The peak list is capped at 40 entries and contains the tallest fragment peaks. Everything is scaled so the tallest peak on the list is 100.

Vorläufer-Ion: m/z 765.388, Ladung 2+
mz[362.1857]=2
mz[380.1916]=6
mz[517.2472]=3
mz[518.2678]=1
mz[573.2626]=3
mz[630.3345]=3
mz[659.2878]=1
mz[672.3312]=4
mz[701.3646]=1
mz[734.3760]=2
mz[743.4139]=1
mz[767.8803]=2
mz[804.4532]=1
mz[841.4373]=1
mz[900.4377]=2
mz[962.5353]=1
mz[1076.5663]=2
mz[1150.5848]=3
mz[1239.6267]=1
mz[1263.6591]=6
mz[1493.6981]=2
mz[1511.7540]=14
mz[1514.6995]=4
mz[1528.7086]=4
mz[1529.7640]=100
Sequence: EHIHILDVPDGER, 60%; else EHIHLLDVPDGER, 35%
I/L variants: identical fragment masses.
Annotation, assuming the first:
573.26 → y5
672.33 → y6
900.44 → y8
1150.58 → y10
1263.66 → y11
380.19 → b3
517.25 → b4
630.33 → b5
743.41 → b6
362.19 → b3-H2O
1529.76 → prec

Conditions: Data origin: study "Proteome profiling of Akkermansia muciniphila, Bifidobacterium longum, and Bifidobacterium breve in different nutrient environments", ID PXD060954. The analysed material came from Akkermansia muciniphila ATCC BAA-835. The sample: strain: ATCC BAA-835; treatment: monoculture; medium: BHI base medium; material: cell pellet; time: 24 h. The digest was prepared with trypsin. Data were collected on timsTOF Pro.